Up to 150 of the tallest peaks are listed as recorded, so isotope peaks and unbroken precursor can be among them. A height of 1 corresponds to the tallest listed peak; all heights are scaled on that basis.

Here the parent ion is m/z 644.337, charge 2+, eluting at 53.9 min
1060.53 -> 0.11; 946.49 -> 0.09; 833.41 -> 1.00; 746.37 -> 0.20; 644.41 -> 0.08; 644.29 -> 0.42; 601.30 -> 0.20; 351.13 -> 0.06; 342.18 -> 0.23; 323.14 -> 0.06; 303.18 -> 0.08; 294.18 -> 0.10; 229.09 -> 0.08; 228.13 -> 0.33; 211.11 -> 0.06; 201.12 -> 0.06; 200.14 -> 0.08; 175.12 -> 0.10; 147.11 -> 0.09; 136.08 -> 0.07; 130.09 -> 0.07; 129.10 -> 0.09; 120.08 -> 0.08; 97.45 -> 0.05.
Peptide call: INNISGSENALR - 90%
Mods: none
Chemical formula: C52H90N18O20
Calculated monoisotopic mass: 1286.6579 Da
Explained intensity: 62%
Protein match: Tudor staphylococcal nuclease, putative (PBANKA_0912300, A0A509ALU8)
Protein positions: 574-585
Neutral mass: 1286.659 Da
Residues the ladder does not order: I1-N2, G6-L11
Peak labels: 175.12: y1 | 746.37: y7 | 833.41: y8 | 946.49: y9 | 1060.53: y10 | 228.13: b2 | 342.18: b3 | 211.11: b2-NH3 | 200.14: a2 | 201.12: internal IS | 229.09: internal NN

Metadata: Cleavage enzyme: trypsin. The experiment used Q Exactive Plus as its mass spectrometer.